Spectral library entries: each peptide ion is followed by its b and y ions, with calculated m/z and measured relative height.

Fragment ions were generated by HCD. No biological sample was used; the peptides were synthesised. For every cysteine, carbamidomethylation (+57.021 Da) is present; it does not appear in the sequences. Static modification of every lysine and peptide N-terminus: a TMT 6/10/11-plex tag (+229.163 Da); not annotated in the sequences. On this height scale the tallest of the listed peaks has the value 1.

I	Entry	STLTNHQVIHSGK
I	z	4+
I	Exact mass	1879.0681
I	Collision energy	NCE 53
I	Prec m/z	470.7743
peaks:
317.202/0.590 (b1),329.198/0.030 (y4^2),376.276/0.260 (y1),418.250/1.000 (b2)
433.297/0.590 (y2),442.245/0.360 (b6^2),506.275/0.080 (b7^2),520.329/0.690 (y3)
531.334/0.430 (b3),632.382/0.340 (b4),657.388/0.120 (y4),746.425/0.560 (b5)
883.484/0.040 (b6)

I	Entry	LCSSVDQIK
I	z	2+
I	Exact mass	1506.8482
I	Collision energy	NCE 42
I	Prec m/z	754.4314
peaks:
343.254/0.680 (b1),376.276/1.000 (y1),489.360/0.290 (y2),503.285/0.430 (b2)
590.317/0.260 (b3),617.418/0.470 (y3),677.349/0.440 (b4),732.445/0.210 (y4)
776.417/0.140 (b5),831.514/0.050 (y5),891.444/0.790 (b6),918.546/0.050 (y6)
1005.578/0.070 (y7),1019.503/0.250 (b7),1132.587/0.040 (b8),1165.608/0.060 (y8)

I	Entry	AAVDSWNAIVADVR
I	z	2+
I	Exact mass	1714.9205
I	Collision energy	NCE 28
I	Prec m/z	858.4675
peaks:
175.119/0.070 (y1),274.187/1.000 (y2),301.207/0.090 (b1),372.244/0.090 (b2)
389.214/0.020 (y3),460.251/0.020 (y4),471.313/0.080 (b3),559.320/0.020 (y5)
586.340/0.240 (b4),672.404/0.010 (y6),673.372/0.030 (b5),743.441/0.010 (y7)
859.451/0.080 (b6),973.494/0.020 (b7),1043.563/0.010 (y9),1044.531/0.030 (b8)
1130.595/0.070 (y10),1157.615/0.020 (b9),1245.622/0.020 (y11),1256.684/0.020 (b10)
1344.691/0.010 (y12),1442.748/0.050 (b12)

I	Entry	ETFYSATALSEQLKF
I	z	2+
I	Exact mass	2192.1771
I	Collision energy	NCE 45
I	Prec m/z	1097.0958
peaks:
359.213/1.000 (b1),460.260/0.850 (b2),523.344/0.280 (y2),607.329/0.660 (b3)
636.428/0.120 (y3),764.487/0.030 (y4),770.392/0.430 (b4),857.424/0.300 (b5)
928.461/0.190 (b6),1029.509/0.130 (b7),1100.546/0.070 (b8)

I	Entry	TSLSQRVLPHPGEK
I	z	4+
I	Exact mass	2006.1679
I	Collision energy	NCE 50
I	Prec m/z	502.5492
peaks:
330.200/0.030 (y4^2),331.218/0.140 (b1),376.276/0.420 (y1),418.250/0.360 (b2)
451.766/1.000 (b6^2),501.301/0.220 (b7^2),505.318/0.180 (y2),531.334/0.250 (b3)
557.843/0.090 (b8^2),562.340/0.920 (y3),606.369/0.020 (b9^2),618.366/0.180 (b4)
659.393/0.210 (y4),746.425/0.150 (b5),902.526/0.030 (b6),1001.594/0.020 (b7)

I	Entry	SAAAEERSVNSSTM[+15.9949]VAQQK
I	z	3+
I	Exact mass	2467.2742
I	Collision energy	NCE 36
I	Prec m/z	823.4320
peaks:
317.202/0.400 (b1),376.276/0.800 (y1),388.239/0.200 (b2),459.276/0.200 (b3)
472.754/0.400 (b7^2),504.334/0.800 (y2),530.314/0.400 (b4),632.393/0.600 (y3)
659.356/1.000 (b5),703.430/1.000 (y4),709.857/0.200 (b12^2),760.381/0.400 (b13^2)
788.399/0.600 (b6),833.899/0.400 (b14^2),883.433/0.200 (b15^2),905.470/0.400 (y14^2)
918.952/0.200 (b16^2)

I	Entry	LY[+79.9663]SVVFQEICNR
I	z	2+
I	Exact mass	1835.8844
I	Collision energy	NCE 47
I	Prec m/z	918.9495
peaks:
175.119/0.880 (y1),289.162/0.210 (y2),343.254/1.000 (b1),449.193/0.170 (y3)
562.277/0.270 (y4),586.284/0.390 (b2),673.316/0.670 (b3),691.319/0.100 (y5)
772.384/0.670 (b4),871.453/0.460 (b5),966.446/0.090 (y7),1018.521/0.090 (b6)
1065.515/0.080 (y8)

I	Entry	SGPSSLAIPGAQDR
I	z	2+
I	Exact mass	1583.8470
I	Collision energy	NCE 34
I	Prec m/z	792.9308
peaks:
175.119/0.818 (y1),317.202/0.455 (b1),374.224/0.273 (b2),558.308/0.091 (b4)
643.316/1.000 (y6),645.341/0.182 (b5),756.400/0.182 (y7),758.425/0.273 (b6)
827.437/0.182 (y8),829.462/0.818 (b7),942.546/0.727 (b8),1211.638/0.091 (y12)
1268.659/0.091 (y13),1410.743/0.091 (b13)

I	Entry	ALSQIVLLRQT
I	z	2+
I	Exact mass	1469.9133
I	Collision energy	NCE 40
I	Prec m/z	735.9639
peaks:
120.066/0.020 (y1),248.124/0.060 (y2),301.207/0.840 (b1),404.225/0.150 (y3)
414.291/0.360 (b2),421.777/0.030 (y7^2),501.323/0.250 (b3),517.309/0.110 (y4)
612.406/0.380 (b9^2),629.382/1.000 (b4),630.393/0.280 (y5),676.435/0.050 (b10^2)
729.462/0.130 (y6),742.466/0.960 (b5),841.534/0.680 (b6),842.546/0.290 (y7)
954.619/0.270 (b7),970.604/0.080 (y8),1057.636/0.250 (y9),1067.703/0.100 (b8)
1170.720/0.210 (y10)

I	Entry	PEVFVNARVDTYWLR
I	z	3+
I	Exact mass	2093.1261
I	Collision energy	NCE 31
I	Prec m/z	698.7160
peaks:
175.119/1.000 (y1),456.266/0.250 (b2),555.334/0.250 (b3),678.877/1.000 (b10^2)
702.402/0.500 (b4),738.393/1.000 (y5),810.933/0.250 (b12^2),853.420/0.250 (y6)
903.972/0.250 (b13^2),960.514/0.250 (b14^2)

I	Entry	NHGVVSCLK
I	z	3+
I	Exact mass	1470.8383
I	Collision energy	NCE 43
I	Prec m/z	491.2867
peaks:
241.140/0.900 (b2^2),269.650/1.000 (b3^2),319.185/0.150 (b4^2),344.213/0.280 (b1)
368.719/0.020 (b5^2),376.276/0.450 (y1),481.272/0.130 (b2),489.360/0.270 (y2)
538.294/0.500 (b3),637.362/0.130 (b4),649.390/0.110 (y3),736.422/0.220 (y4)
835.491/0.050 (y5)